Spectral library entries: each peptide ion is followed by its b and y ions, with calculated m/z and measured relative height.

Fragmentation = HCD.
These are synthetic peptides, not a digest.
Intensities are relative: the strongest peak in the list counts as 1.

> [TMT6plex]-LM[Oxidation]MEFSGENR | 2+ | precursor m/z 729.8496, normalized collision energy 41
{175.119, 0.820} y1, {289.162, 1.000} y2, {343.254, 0.750} b1, {418.204, 0.040} y3,
{475.226, 0.230} y4, {485.208, 0.030} y8^2, {490.290, 0.150} b2, {562.258, 0.170} y5,
{621.330, 0.080} b3, {709.326, 0.500} y6, {750.373, 0.140} b4, {838.369, 0.160} y7,
{897.441, 0.030} b5, {969.409, 0.230} y8, {984.473, 0.020} b6, {1041.495, 0.020} b7

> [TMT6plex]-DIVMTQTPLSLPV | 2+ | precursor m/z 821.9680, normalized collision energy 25
{215.139, 1.000} y2, {328.223, 0.060} y3, {557.350, 0.020} b3, {625.392, 0.050} y6,
{688.390, 0.080} b4, {789.438, 0.060} b5, {917.496, 0.130} b6, {1018.544, 0.700} b7,
{1228.681, 0.060} b9, {1315.713, 0.080} b10, {1428.797, 0.250} b11

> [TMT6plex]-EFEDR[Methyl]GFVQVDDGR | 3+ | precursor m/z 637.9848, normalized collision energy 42
{175.119, 0.140} y1, {232.140, 1.000} y2, {347.167, 0.360} y3, {359.213, 0.130} b1,
{460.737, 0.040} b5^2, {462.194, 0.060} y4, {489.248, 0.020} b6^2, {506.281, 0.080} b2,
{561.263, 0.070} y5, {562.782, 0.060} b7^2, {581.802, 0.080} y10^2, {612.317, 0.080} b8^2,
{635.324, 0.120} b3, {639.315, 0.050} y11^2, {676.346, 0.160} b9^2, {689.321, 0.090} y6,
{725.880, 0.010} b10^2, {750.351, 0.140} b4, {777.371, 0.020} y13^2, {783.393, 0.080} b11^2,
{788.390, 0.080} y7, {840.907, 0.070} b12^2, {935.458, 0.040} y8, {992.480, 0.090} y9

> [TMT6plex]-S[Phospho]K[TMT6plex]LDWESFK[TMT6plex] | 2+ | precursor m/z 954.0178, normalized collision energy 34
{376.276, 0.540} y1, {397.169, 0.040} b1, {523.344, 0.220} y2, {610.376, 0.590} y3,
{739.419, 0.170} y4, {755.937, 0.270} y8^2, {766.384, 0.040} b8^2, {925.498, 1.000} y5,
{982.537, 0.040} b4, {1040.525, 0.180} y6, {1510.867, 0.040} y8

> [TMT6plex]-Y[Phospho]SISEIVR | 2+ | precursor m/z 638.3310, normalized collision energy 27
{175.119, 1.000} y1, {274.187, 0.210} y2, {387.271, 0.590} y3, {473.200, 0.110} b1,
{516.314, 0.130} y4, {603.346, 0.120} y5, {673.316, 0.130} b3, {760.348, 0.120} b4,
{803.462, 0.100} y7, {889.391, 0.540} b5, {1002.475, 0.400} b6, {1101.543, 0.500} b7

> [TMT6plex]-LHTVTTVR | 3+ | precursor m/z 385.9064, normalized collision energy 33
{175.119, 0.270} y1, {240.660, 0.440} b2^2, {274.187, 0.070} y2, {291.184, 0.250} b3^2,
{340.718, 0.010} b4^2, {343.254, 0.560} b1, {375.235, 0.220} y3, {407.233, 0.010} y7^2,
{476.283, 1.000} y4, {480.313, 0.470} b2, {575.351, 0.300} y5, {581.361, 0.080} b3,
{676.399, 0.100} y6

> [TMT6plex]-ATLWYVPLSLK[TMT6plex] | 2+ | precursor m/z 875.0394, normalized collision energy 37
{301.207, 0.230} b1, {376.276, 0.340} y1, {402.255, 0.410} b2, {489.360, 0.140} y2,
{515.339, 0.520} b3, {576.392, 0.250} y3, {674.416, 0.050} y9^2, {689.476, 0.050} y4,
{701.418, 0.480} b4, {786.529, 1.000} y5, {864.482, 0.510} b5, {885.597, 0.180} y6,
{963.550, 0.310} b6, {1048.660, 0.120} y7, {1173.687, 0.010} b8, {1234.740, 0.070} y8,
{1260.719, 0.010} b9, {1347.824, 0.020} y9, {1448.871, 0.010} y10

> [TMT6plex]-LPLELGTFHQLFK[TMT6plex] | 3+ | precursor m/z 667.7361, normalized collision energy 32
{262.176, 0.030} y2^2, {343.254, 0.440} b1, {376.276, 0.320} y1, {382.747, 0.020} y4^2,
{451.276, 0.530} y5^2, {523.344, 0.830} y2, {524.811, 0.080} y6^2, {553.391, 0.050} b3,
{575.335, 0.040} y7^2, {603.845, 0.060} y8^2, {619.361, 0.460} b9^2, {636.428, 1.000} y3,
{660.387, 0.140} y9^2, {682.434, 0.300} b4, {683.390, 0.850} b10^2, {724.909, 0.030} y10^2,
{739.932, 0.330} b11^2, {764.487, 0.750} y4, {795.518, 0.100} b5, {813.466, 0.070} b12^2,
{829.977, 0.430} y12^2, {852.539, 0.130} b6, {901.546, 0.220} y5, {953.587, 0.260} b7,
{1048.614, 0.040} y6, {1100.655, 0.340} b8, {1149.662, 0.010} y7, {1206.683, 0.030} y8,
{1237.714, 0.040} b9